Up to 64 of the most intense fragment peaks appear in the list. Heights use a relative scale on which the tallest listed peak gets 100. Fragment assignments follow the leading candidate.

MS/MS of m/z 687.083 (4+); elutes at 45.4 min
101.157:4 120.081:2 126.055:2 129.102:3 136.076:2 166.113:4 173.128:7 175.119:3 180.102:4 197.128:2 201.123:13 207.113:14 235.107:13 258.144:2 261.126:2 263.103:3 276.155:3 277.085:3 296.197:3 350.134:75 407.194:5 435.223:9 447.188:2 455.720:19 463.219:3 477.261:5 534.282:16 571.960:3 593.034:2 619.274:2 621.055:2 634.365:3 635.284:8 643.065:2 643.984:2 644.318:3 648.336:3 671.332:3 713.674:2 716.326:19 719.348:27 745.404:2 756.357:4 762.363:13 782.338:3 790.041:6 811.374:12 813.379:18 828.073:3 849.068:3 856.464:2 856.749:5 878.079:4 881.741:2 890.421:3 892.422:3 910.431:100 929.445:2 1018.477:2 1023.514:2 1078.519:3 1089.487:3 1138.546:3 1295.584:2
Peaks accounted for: {"y1": 175.119, "y2++": 166.113, "y7": 856.464, "y8++": 477.261, "y9++": 534.282, "y11++": 648.336, "y14+++": 571.960, "y16+++": 643.984, "y18++": 1078.519, "y18+++": 719.348, "y19+++": 762.363, "y20+++": 811.374, "y21+++": 849.068, "y22+++": 878.079, "b2": 201.123, "b3-H2O": 296.197, "a2": 173.128, "immonium F": 120.081, "y16+++ M+1": 644.318}
Assignment: LSLM[Oxidation]EPESEFRDIDNPPAEVERR [almost certain]
Modified residues: oxidation on M4 | Elemental formula: C116H185N33O42S | Calculated mass: 2744.3076 Da | Cleavages seen: 13 of 22 | Protein match: Perilipin-1 (PLIN1, O60240) | Species: Homo sapiens
Likely interfering peptide: SFDIPPPPMDEK (2+, m/z 686.83): b2 235.107, y2 276.155, b3 350.134, b4 463.219, y5 619.274, y6 716.326, y7 813.379, y8 910.431, y9 1023.514, y10 1138.546

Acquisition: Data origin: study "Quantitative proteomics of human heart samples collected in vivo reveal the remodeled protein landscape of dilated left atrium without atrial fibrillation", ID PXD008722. Taxon: Homo sapiens. Conditions of this sample: material: right atrium biopsy; clinical group: mitral valve regurgitation; fraction: 12. Proteins were subjected to digestion with trypsin. Instrument: Q Exactive, HCD.